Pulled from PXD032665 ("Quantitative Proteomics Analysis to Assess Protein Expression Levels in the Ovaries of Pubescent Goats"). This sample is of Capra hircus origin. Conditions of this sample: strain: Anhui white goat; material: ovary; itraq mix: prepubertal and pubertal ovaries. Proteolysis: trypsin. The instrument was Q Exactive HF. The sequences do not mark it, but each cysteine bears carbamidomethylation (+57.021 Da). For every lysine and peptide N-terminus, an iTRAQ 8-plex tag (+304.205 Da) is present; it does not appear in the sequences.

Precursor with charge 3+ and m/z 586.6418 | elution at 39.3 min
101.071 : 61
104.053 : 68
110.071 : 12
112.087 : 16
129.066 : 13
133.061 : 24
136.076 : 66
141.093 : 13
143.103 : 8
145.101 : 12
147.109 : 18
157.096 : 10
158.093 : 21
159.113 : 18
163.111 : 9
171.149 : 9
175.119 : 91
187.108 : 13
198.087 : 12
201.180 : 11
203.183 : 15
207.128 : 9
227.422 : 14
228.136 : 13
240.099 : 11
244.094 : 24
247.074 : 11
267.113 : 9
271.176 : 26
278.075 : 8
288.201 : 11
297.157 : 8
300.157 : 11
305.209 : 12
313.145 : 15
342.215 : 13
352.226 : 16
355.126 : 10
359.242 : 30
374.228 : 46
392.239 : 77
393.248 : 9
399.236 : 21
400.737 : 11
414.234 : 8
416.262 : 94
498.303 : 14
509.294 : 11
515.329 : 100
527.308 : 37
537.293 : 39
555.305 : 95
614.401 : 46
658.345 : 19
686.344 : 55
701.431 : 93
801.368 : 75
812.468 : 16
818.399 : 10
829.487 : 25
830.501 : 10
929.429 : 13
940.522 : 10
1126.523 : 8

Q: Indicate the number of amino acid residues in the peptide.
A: 13 residues in total.

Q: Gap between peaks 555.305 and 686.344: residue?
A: Gap: 131.039 | Match: methionine (M) | Residue mass: 131.040

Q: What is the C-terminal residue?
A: Arginine, symbol R.

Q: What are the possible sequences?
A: SYMDQQSVVGAIR (confident)

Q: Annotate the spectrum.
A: y1 at 175.119; y2 at 288.201; y3 at 359.242; y4 at 416.262; y5 at 515.329; y6 at 614.401; y7 at 701.431; y8 at 829.487; b1 at 392.239; b2 at 555.305; b3 at 686.344; b4 at 801.368; b5 at 929.429; y1-NH3 at 158.093; y2-NH3 at 271.176; y3-NH3 at 342.215; y4-NH3 at 399.236; y5-NH3 at 498.303; y8-NH3 at 812.468; y9-NH3 at 940.522; b2-H2O at 537.293; b7-H2O at 1126.523; a2 at 527.308; a3 at 658.345; internal-GA at 129.066; internal-VG at 157.096; internal-SV-CO at 159.113; internal-SV at 187.108; internal-VGA at 228.136; internal-DQ at 244.094; internal-MD at 247.074; internal-QSVV at 414.234; imm Q at 101.071; imm M at 104.053; imm R-NH3 at 112.087; imm Y at 136.076

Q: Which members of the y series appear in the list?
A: y1, y2, y3, y4, y5, y6, y7 and y8.

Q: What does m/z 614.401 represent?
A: The peak at m/z 614.401 belongs to y6, i.e. the last 6 residues (VVGAIR), charge 1+.